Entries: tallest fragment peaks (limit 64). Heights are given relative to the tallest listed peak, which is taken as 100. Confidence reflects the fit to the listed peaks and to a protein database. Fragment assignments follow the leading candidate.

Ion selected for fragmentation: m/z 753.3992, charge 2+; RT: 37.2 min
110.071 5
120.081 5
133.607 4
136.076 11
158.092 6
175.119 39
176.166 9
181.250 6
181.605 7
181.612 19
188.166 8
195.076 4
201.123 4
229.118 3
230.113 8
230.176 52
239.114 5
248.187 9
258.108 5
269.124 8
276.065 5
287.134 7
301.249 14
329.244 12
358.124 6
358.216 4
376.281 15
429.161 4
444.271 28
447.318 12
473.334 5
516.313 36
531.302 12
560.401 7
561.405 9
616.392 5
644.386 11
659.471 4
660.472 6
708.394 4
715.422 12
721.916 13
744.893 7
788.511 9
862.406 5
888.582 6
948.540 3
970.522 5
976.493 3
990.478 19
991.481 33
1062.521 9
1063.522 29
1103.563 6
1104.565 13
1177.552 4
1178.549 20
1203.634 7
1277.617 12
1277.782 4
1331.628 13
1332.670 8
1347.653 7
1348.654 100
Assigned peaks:
mz,ion
175.119,y_1
516.313,y_4
862.406,y_7
1062.521,y_9
1177.552,y_10
329.244,b_1
444.271,b_2
531.302,b_3
644.386,b_4
715.422,b_5
990.478,b_7
1103.563,b_8
158.092,y_1-NH3
287.134,y_2-NH3
301.249,a_1
616.392,a_4
744.893,p-NH3++
Hits: {"(tmt)-VDSIAC(cam)DLVER": "99%"}
Modified residues: a TMT 6/10/11-plex tag on the N-terminus and carbamidomethylation on C6
Molecular formula: C60[13C]4H109N16[15N]O22S
Theoretical neutral mass: 1504.7758 Da
Intensity explained: 30%
Bond coverage: 8 of 10
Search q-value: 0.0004
Source protein: PFL-like enzyme TdcE (tdcE, P42632)
Residues: 578-588
Observed mass: 1504.784 Da
Order taken from the database: C6-D7, V9-E10

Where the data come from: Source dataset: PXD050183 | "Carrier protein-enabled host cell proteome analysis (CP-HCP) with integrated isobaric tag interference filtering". Taxon: Escherichia coli. Enzyme: trypsin. Instrument and fragmentation method: Orbitrap Fusion, HCD.